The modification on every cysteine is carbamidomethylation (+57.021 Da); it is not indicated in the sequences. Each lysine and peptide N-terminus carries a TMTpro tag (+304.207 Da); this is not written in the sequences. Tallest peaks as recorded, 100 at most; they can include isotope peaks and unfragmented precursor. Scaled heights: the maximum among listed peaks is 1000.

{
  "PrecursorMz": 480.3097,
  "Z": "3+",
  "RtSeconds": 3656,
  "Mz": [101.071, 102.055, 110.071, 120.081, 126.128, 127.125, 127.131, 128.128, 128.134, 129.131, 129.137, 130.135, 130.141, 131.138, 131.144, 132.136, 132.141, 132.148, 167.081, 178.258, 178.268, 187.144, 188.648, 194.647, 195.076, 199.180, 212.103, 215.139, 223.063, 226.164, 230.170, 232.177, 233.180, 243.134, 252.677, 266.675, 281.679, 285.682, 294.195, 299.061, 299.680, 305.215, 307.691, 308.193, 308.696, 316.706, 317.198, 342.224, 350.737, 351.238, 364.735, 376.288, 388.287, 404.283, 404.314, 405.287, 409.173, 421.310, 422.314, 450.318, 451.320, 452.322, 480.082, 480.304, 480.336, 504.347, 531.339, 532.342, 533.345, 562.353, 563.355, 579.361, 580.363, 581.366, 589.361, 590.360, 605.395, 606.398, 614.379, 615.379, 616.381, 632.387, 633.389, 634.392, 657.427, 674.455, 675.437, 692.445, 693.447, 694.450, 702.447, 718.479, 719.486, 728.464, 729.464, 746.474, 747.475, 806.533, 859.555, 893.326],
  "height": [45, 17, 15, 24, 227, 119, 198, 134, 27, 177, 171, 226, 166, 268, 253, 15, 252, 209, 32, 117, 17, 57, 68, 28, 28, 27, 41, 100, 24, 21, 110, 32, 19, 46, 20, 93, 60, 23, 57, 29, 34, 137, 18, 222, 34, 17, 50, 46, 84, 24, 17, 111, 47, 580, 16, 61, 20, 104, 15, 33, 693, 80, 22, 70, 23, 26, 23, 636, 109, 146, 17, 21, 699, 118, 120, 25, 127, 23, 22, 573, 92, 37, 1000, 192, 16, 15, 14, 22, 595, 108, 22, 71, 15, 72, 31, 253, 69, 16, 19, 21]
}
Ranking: {"VQTILEK": 0.99}
Modified residues: only the fixed ones
Theoretical neutral mass: 1437.9052 Da
Precursor error: +1.4 ppm
Matched intensity: 82%
Bond coverage: 6 of 6
Species: Mus musculus
Peak assignments:
  101.071 imm. Q
  102.055 imm. E
  126.128 reporter
  127.125 reporter
  127.131 reporter
  128.128 reporter
  128.134 reporter
  129.131 reporter
  129.137 reporter
  130.135 reporter
  130.141 reporter
  131.138 reporter
  131.144 reporter
  132.136 reporter
  132.141 reporter
  132.148 reporter
  187.144 internal TI-CO
  215.139 internal TI
  226.164 y1++
  243.134 internal LE
  281.679 y2-H2O++
  305.215 whole tag
  376.288 a1+
  404.283 b1+
  405.287 b1+ iso1
  451.320 y1+
  452.322 y1+ iso1
  504.347 a2+
  532.342 b2+
  533.345 b2+ iso1
  562.353 y2-H2O+
  563.355 y2-H2O+ iso1
  580.363 y2+
  581.366 y2+ iso1
  605.395 a3+
  606.398 a3+ iso1
  615.379 b3-H2O+
  616.381 b3-H2O+ iso1
  633.389 b3+
  634.392 b3+ iso1
  675.437 y3-H2O+
  693.447 y3+
  694.450 y3+ iso1
  718.479 a4+
  719.486 a4+ iso1
  728.464 b4-H2O+
  729.464 b4-H2O+ iso1
  746.474 b4+
  747.475 b4+ iso1
  806.533 y4+
  859.555 b5+

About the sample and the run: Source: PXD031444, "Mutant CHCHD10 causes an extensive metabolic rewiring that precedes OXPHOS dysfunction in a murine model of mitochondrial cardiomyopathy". Source species: Mus musculus. Experimental condition: material: heart. Proteolytic enzyme: trypsin. Instrument: Orbitrap Fusion Lumos; fragmentation: HCD.